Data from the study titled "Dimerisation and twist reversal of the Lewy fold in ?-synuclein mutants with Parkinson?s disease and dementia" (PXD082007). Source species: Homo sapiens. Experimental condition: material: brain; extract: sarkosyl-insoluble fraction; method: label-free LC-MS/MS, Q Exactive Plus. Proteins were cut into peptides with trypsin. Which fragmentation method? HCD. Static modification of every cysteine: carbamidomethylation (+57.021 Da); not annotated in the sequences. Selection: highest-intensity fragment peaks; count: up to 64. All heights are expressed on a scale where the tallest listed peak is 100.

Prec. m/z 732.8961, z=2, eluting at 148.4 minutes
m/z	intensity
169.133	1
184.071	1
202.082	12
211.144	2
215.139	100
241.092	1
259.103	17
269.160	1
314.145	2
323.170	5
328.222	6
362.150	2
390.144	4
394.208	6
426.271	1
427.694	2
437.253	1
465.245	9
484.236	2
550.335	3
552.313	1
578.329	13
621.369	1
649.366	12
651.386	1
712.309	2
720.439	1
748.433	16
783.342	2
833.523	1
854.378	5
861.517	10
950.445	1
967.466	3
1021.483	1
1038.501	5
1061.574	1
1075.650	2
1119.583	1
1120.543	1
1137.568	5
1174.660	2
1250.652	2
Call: NSGMPPGAAAIAVLPV
Posterior probability: 99%
Chemical formula: C65H109N17O19S
Precursor mass error: -2.0 ppm
Cleavages seen: 10 of 15
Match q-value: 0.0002
Protein match: Dihydropteridine reductase (QDPR, P09417)
Position in protein: 168-183
Species: Homo sapiens
Precursor neutral mass: 1463.778 Da
Residues the ladder does not order: N1-S2, P5-A8, P15-V16
Annotation:
mz,ion
215.139,y2+
259.103,b3+
202.082,b2+
465.245,internal PPGAAA
394.208,internal PPGAA
328.222,y3+
854.378,b10+
1038.501,b12+
323.170,internal PPGA
1137.568,b13+
390.144,b4+
967.466,b11+
783.342,b9+
1075.650,y12+
712.309,b8+
362.150,a4+
1250.652,b14+
211.144,internal LP
241.092,b3-H2O+
184.071,b2-H2O+
1021.483,b12-NH3+
1120.543,b13-NH3+
950.445,b11-NH3+